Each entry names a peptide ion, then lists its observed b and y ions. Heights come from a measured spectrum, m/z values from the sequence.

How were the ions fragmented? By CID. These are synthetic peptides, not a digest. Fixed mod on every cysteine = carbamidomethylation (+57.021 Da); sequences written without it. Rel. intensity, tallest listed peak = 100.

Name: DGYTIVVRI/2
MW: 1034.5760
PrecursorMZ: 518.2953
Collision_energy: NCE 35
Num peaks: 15
288.203 37 y2
300.216 1 y5(2+)
336.119 24 b3
387.271 39 y3
432.271 11 y7(2+)
437.167 31 b4
452.748 90 b8(2+)
460.782 14 y8(2+)
486.340 100 y4
550.251 31 b5
599.424 41 y5
649.319 20 b6
700.472 58 y6
748.388 21 b7
904.489 31 b8

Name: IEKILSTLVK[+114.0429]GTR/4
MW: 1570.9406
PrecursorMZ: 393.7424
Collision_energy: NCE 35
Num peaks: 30
175.119 2 y1
243.134 9 b2
276.167 4 y2
288.167 23 y4(2+)
296.847 2 y7(3+)
299.202 7 b5(2+)
325.858 2 y8(3+)
333.188 48 y3
337.701 26 y5(2+)
342.718 3 b6(2+)
363.552 1 y9(3+)
371.229 18 b3
401.247 1 y10(3+)
413.927 38 b10(3+)
432.934 3 b11(3+)
443.945 11 y11(3+)
444.767 11 y7(2+)
449.784 12 b8(2+)
466.617 2 b12(3+)
484.313 3 b4
486.959 100 y12(3+)
488.283 11 y8(2+)
499.318 10 b9(2+)
544.825 2 y9(2+)
575.326 12 y4
597.397 4 b5
674.394 3 y5
684.429 1 b6
785.477 3 b7
898.561 2 b8

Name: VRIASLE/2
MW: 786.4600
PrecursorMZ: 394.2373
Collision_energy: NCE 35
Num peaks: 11
148.060 42 y1
256.177 10 b2
261.145 13 y2
320.711 9 b6(2+)
348.177 15 y3
369.261 3 b3
419.214 1 y4
440.298 26 b4
527.330 16 b5
532.298 13 y5
640.414 100 b6

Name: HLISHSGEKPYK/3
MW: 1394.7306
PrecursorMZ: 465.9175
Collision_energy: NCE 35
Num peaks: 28
147.113 5 y1
226.137 1 b4(2+)
251.150 85 b2
294.666 63 b5(2+)
310.176 4 y2
338.182 52 b6(2+)
361.198 3 y6(2+)
364.234 11 b3
366.693 7 b7(2+)
404.714 55 y7(2+)
407.229 20 y3
431.214 18 b8(2+)
451.266 17 b4
473.243 9 y8(2+)
495.262 15 b9(2+)
516.759 14 y9(2+)
535.324 15 y4
543.788 5 b10(2+)
573.301 75 y10(2+)
588.325 16 b5
625.320 100 b11(2+)
629.843 83 y11(2+)
664.366 5 y5
675.357 2 b6
721.388 33 y6
808.420 41 y7
861.421 6 b8
989.516 6 b9

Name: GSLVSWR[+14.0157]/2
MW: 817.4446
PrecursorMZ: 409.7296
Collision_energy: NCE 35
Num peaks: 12
145.061 2 b2
189.135 3 y1
258.145 18 b3
337.703 42 y5(2+)
357.213 57 b4
375.214 16 y2
381.219 1 y6(2+)
444.245 10 b5
462.246 100 y3
561.314 60 y4
630.325 2 b6
674.398 9 y5